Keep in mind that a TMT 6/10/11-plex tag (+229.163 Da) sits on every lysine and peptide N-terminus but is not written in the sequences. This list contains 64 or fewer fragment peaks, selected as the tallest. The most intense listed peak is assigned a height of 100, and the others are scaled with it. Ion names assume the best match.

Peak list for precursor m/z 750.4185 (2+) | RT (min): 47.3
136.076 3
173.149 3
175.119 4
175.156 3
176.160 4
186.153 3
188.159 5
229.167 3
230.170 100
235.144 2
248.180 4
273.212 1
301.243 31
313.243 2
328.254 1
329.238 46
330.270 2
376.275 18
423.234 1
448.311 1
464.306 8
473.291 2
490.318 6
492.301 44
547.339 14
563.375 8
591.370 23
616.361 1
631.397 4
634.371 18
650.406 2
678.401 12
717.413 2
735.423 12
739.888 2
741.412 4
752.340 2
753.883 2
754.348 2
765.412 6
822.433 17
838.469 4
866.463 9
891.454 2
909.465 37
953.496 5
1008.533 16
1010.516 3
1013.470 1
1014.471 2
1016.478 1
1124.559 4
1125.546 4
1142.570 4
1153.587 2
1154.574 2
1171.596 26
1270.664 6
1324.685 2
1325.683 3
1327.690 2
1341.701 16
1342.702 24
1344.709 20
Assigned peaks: 136.076: imm(Y); 230.170: whole tag; 301.243: a1; 329.238: b1; 376.275: y1; 464.306: a2; 473.291: y2-NH3; 490.318: y2; 492.301: b2; 547.339: y3; 563.375: a3; 591.370: b3; 616.361: y4-H2O; 634.371: y4; 650.406: a4; 678.401: b4; 717.413: b5-H2O; 735.423: b5; 741.412: precursor-H2O(2+); 765.412: y5; 822.433: y6; 838.469: a6; 866.463: b6; 891.454: y7-H2O; 909.465: y7; 953.496: b7; 1008.533: y8; 1010.516: b8; 1124.559: b9; 1153.587: y9-H2O; 1154.574: y9-NH3; 1171.596: y9
Hits:
1. VYVSGMSGNK [0.99]
Molecular formula: C60[13C]8H112N14[15N]2O19S | Cleavages seen: 9 of 9 | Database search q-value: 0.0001 | Neutral mass: 1498.822 Da | Stretches of unproven order: none

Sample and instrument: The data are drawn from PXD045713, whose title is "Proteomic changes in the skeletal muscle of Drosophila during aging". The specimen is from Drosophila melanogaster. Experimental condition: run type: fraction series; strain: w1118; material: thorax (skeletal muscle), male; mixed conditions: age 1 week and 8 weeks; fraction: 6. Digestion: trypsin. Mass spectrometer Orbitrap Fusion, fragmentation HCD.